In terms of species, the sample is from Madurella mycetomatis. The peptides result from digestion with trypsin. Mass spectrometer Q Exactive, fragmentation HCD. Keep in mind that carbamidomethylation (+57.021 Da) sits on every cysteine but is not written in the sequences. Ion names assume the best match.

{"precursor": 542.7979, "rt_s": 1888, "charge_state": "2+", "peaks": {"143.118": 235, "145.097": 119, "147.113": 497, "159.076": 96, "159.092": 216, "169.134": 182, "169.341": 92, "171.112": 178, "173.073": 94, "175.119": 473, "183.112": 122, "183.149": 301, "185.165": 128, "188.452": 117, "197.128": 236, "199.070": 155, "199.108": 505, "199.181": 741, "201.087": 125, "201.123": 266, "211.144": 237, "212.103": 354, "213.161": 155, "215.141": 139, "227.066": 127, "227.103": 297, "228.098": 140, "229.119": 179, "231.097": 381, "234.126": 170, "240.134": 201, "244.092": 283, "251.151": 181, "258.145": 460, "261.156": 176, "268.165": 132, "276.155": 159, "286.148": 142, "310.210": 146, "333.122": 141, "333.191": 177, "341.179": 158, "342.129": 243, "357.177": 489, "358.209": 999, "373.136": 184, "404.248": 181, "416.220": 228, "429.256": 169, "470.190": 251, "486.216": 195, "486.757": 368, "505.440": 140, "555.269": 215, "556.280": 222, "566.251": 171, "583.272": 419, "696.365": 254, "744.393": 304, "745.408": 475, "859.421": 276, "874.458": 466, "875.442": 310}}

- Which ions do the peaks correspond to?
  y1: 147.113
y2: 276.155
y6: 745.408
y7: 874.458
b2: 211.144
b5: 583.272
y2-H2O: 258.145
b5-NH3: 566.251
a2: 183.149
int. PED: 342.129
int. DQL: 357.177
int. EDQ: 373.136
int. PEDQ: 470.190

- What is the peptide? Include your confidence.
  - LPEDQLIEK - 99%